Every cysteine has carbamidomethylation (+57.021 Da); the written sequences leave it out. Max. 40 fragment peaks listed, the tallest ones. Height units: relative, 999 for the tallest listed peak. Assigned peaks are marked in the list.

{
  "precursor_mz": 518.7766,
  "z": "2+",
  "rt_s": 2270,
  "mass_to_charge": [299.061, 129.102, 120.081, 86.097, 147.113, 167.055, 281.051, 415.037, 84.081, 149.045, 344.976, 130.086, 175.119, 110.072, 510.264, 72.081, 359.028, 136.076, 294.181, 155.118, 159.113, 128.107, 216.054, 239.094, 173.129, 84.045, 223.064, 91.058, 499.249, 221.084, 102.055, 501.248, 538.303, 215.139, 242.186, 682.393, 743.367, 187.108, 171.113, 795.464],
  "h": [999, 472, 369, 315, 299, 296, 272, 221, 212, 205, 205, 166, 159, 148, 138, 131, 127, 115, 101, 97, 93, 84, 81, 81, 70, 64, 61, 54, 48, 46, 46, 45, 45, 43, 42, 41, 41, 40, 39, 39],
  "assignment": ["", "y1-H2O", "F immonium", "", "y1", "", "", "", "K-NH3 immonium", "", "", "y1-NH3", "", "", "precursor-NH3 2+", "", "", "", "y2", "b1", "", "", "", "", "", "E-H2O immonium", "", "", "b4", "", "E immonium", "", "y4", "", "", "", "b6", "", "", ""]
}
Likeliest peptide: (+26)-KQSEPFFK
ID confidence: 0.80
Other possibilities: none in contention
Precursor neutral mass: 1035.539 Da

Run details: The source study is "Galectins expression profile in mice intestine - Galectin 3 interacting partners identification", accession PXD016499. organism=Mus musculus. The proteins were cleaved with trypsin. Frag. method: HCD.